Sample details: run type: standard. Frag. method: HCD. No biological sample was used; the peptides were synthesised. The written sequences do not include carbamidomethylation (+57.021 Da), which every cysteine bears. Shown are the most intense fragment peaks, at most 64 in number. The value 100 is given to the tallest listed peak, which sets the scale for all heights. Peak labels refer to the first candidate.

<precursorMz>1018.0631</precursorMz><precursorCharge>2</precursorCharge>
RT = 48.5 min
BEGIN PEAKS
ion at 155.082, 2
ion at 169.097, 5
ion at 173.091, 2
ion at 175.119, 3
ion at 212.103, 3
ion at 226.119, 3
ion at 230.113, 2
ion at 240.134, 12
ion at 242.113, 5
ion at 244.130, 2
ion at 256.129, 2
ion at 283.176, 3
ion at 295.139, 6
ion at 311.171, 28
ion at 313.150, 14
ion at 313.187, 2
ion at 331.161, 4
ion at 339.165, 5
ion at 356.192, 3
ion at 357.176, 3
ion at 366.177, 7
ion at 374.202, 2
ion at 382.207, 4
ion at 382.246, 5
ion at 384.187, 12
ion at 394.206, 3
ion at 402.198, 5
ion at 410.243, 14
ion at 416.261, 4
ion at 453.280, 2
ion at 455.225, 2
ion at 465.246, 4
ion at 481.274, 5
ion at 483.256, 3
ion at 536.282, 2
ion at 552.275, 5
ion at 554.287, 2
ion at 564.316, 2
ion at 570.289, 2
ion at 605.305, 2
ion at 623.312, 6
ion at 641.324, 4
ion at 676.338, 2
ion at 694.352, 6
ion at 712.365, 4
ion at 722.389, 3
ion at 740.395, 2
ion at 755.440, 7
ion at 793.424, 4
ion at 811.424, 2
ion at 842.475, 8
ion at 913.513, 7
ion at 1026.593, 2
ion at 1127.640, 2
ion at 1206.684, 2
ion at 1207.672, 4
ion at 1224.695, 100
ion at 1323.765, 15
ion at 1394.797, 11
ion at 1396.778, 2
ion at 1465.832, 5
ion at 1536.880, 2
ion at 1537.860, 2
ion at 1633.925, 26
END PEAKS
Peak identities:
175.119	y1 +R
416.261	y3 +QL
755.440	y6 +PLE
842.475	y7 +S
913.513	y8 +A
1026.593	y9 +L
1127.640	y10 +T
1224.695	y11 +P
1323.765	y12 +V
1394.797	y13 +A
1465.832	y14 +A
1536.880	y15 +A
1633.925	y16 +P
230.113	b3 +ASA
331.161	b4 +T
402.198	b5 +A
570.289	b7 +PA
641.324	b8 +A
712.365	b9 +A
811.424	b10 +V
1206.684	y11-H2O
1207.672	y11-NH3
212.103	b3-H2O
313.150	b4-H2O
384.187	b5-H2O
552.275	b7-H2O
623.312	b8-H2O
694.352	b9-H2O
793.424	b10-H2O
374.202	a5
155.082	int(AT-H2O)
169.097	int(AP)
173.091	int(AT)
226.119	int(ATA-H2O)
240.134	int(APA)
244.130	int(ATA)
256.129	int(ASP)
311.171	int(APAA)
313.187	int(AAAV)
410.243	int(PAAAV)
Candidate sequences:
#1 ASATAPAAAVPTLASPLEQLR - firm
Calculated monoisotopic mass: 2034.1110 Da | Matched intensity: 82% | Measured neutral mass: 2034.112 Da | Residues the ladder does not order: A1-A3, P16-E18, Q19-L20